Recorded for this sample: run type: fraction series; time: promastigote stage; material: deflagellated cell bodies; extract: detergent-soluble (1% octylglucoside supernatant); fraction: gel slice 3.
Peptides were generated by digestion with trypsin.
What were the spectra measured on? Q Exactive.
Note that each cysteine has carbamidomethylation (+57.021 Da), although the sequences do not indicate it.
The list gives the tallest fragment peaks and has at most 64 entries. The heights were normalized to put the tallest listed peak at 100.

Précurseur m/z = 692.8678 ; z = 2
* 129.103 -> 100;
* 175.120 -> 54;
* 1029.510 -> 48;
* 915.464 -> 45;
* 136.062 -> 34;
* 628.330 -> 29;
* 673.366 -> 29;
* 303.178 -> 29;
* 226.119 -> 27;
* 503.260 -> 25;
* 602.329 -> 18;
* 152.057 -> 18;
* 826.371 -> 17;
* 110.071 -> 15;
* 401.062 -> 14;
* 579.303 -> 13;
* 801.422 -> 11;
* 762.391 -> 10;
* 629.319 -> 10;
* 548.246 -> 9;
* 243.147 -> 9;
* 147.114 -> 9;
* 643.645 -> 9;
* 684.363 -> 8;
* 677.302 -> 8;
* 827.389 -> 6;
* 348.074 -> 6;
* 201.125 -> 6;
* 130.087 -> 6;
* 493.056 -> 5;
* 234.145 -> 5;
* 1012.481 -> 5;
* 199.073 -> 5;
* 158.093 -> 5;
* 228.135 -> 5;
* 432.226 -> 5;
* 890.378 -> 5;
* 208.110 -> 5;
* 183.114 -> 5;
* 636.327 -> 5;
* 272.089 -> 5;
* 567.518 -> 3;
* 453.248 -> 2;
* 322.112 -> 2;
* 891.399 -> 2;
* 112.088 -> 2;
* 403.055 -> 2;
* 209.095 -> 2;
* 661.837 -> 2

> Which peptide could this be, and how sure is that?
LNKNNQAVAEQR
Est. probability: 99%

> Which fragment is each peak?
imm R-NH3 at 112.088; y1-NH3 at 158.093; y1 at 175.120; b2 at 228.135; internal NK at 243.147; y2 at 303.178; y3 at 432.226; b4-NH3 at 453.248; y4 at 503.260; y10^2 at 579.303; y5 at 602.329; y11^2 at 636.327; y6 at 673.366; prec-NH3^2 at 684.363; y7 at 801.422; y8 at 915.464; y9-NH3 at 1012.481; y9 at 1029.510

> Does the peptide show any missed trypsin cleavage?
The enzyme failed to cut after K3, giving a count of 1.

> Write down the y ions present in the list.
y1, y2, y3, y4, y5, y6, y7, y8, y9, y10 and y11.

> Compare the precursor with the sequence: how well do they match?
The calculated m/z is 692.8682, so the error is -0.6 ppm.